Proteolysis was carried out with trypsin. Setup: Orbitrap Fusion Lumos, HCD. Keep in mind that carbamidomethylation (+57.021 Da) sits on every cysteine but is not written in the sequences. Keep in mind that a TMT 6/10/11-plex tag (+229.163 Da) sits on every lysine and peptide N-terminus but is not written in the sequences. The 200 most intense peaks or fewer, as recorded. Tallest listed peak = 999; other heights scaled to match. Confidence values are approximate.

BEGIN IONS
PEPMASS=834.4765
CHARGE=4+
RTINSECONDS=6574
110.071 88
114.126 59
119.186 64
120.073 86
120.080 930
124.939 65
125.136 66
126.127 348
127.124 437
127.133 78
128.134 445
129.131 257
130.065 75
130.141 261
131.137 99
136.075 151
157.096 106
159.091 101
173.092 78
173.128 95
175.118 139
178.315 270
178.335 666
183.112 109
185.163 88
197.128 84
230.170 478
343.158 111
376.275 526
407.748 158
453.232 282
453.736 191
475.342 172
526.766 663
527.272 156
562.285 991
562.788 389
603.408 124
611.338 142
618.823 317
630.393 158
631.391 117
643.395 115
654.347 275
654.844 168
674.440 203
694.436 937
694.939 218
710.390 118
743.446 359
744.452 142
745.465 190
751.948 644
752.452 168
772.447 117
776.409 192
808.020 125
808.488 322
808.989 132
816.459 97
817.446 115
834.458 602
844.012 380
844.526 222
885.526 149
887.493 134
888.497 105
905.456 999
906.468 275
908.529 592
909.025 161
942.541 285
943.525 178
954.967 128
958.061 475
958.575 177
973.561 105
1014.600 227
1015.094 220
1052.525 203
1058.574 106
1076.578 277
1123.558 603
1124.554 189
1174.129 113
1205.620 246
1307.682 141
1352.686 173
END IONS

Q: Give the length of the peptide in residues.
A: 26 residues long.

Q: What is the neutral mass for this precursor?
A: Multiplying (m/z − 1.00728) by 4 gives a neutral mass of 3333.877 Da.

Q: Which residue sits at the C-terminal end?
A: Lysine (K).

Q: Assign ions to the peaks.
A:
y1	376.275
y2	475.342
y3	603.408
y4	674.440
y5	745.465
y9^2	694.436
y10^2	751.948
y11^2	808.488
y12^2	844.012
y13^2	908.529
y14^2	958.061
y15^2	1014.600
b6	776.409
b7	905.456
b8	1052.525
b9	1123.558
b11	1307.682
y10-17^2	743.446
b5-18	611.338
int PGTS	343.158
int LN(deam)GK	643.395
F immonium	120.080
whole tag	230.170
reporter ion	126.127
reporter ion	127.124
reporter ion	127.133
reporter ion	128.134
reporter ion	129.131
reporter ion	130.141
reporter ion	131.137
y9^2 iso1	694.939
y10^2 iso1	752.452
y11^2 iso1	808.989
b7 iso1	906.468
y13^2 iso1	909.025
y15^2 iso1	1015.094
b9 iso1	1124.554

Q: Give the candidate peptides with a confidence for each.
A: {"GPGTSFEFALAIVEALN(deam)GKEVAAQVK": 0.98}

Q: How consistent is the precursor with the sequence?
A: The deviation from the calculated m/z of 834.4771 is -0.7 ppm.

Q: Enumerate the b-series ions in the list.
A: b6, b7, b8, b9 and b11.

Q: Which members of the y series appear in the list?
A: y1, y2, y3, y4, y5, y9, y10, y11, y12, y13, y14 and y15.